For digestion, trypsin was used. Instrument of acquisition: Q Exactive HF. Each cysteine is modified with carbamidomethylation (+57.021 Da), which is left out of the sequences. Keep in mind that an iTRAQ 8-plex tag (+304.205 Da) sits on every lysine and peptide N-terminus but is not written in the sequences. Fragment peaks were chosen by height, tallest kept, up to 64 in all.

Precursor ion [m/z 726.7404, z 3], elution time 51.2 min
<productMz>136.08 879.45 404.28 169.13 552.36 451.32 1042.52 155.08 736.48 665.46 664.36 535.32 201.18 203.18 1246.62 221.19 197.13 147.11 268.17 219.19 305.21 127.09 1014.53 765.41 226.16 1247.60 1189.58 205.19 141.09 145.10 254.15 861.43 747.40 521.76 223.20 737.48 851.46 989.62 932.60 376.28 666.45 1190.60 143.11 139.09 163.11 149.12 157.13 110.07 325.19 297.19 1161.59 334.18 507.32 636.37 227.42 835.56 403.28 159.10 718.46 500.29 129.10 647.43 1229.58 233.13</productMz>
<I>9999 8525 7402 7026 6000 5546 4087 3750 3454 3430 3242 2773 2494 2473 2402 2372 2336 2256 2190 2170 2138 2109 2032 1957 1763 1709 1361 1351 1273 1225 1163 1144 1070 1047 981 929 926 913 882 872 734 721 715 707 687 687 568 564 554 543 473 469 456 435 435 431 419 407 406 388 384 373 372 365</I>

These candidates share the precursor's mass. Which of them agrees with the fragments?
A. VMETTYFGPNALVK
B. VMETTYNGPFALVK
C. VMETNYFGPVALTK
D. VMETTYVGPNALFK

Which one? C, VMETNYFGPVALTK.

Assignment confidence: 99%
Assigned peaks: 451.32 -> y1, 552.36 -> y2, 665.46 -> y3, 736.48 -> y4, 835.56 -> y5, 932.60 -> y6, 989.62 -> y7, 404.28 -> b1, 535.32 -> b2, 664.36 -> b3, 765.41 -> b4, 879.45 -> b5, 1042.52 -> b6, 1189.58 -> b7, 1246.62 -> b8, 647.43 -> y3-H2O, 718.46 -> y4-H2O, 747.40 -> b4-H2O, 861.43 -> b5-H2O, 1229.58 -> b8-NH3, 376.28 -> a1, 507.32 -> a2, 636.37 -> a3, 851.46 -> a5, 1161.59 -> a7, 127.09 -> internal GP-CO, 155.08 -> internal GP, 169.13 -> internal PV-CO, 197.13 -> internal PV, 254.15 -> internal GPV, 268.17 -> internal PVA, 325.19 -> internal GPVA, 136.08 -> immonium Y, 305.21 -> cleaved tag